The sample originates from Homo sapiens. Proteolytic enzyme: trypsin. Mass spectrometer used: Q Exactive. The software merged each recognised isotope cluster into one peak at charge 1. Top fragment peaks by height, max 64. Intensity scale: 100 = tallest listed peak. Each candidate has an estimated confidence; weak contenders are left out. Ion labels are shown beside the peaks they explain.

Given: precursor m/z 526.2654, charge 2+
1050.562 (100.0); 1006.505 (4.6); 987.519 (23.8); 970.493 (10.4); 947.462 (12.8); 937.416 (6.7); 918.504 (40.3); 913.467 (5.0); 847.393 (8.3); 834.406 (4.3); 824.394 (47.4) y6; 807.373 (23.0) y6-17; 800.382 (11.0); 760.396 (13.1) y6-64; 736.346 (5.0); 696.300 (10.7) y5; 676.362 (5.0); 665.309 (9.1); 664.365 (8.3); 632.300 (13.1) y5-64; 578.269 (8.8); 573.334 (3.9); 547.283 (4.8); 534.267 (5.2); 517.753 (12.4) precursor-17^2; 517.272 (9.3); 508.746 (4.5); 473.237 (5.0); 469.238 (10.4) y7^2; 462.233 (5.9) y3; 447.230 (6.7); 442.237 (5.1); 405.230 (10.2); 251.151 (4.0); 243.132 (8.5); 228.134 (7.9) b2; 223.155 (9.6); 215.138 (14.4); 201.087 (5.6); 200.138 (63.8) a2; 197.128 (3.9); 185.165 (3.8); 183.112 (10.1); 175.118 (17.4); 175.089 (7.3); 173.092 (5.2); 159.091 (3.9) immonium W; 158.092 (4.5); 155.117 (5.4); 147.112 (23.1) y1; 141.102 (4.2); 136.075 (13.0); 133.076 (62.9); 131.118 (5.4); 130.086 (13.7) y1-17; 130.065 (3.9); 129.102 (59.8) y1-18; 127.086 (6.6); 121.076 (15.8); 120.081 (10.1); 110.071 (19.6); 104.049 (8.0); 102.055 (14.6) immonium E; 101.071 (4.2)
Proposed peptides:
- NIKSM(ox)WEK 0.99
Molecular formula: C46H74N12O14S; Calculated mass: 1050.5168 Da; Error: -0.5 ppm; Intensity explained: 36%; Backbone bonds with an ion: 5 of 7; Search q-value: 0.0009; Protein: Caldesmon (CALD1, Q05682); Protein positions: 711-718; Species: Homo sapiens; Measured neutral mass: 1050.516 Da; Residues the ladder does not order: S4-M5, W6-E7